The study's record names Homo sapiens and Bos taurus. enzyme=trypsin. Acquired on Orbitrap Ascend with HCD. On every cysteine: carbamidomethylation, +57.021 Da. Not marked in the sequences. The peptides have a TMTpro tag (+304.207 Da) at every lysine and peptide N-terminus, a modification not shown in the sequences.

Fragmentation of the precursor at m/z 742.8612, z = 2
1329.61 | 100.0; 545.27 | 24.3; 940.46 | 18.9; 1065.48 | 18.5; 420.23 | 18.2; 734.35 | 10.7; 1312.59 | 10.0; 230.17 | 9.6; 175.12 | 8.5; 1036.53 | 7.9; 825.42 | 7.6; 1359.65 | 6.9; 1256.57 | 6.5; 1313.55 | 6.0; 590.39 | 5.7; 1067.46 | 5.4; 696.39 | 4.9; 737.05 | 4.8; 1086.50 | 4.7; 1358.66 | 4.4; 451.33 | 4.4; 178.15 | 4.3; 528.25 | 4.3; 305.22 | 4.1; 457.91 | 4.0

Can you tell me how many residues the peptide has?
10 residues in total.

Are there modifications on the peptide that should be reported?
No, there is none to report.

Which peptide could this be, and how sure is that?
DYLEDQQGGR [0.99]

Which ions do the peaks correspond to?
545.27 is y5 | 940.46 is b5 | 1065.48 is y9 | 420.23 is b1 | 734.35 is precursor-17^2+ | 175.12 is y1 | 825.42 is b4 | 696.39 is b3 | 528.25 is y5-17

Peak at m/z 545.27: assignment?
The peak at m/z 545.27 belongs to y5, i.e. the last 5 residues (QQGGR), charge 1+.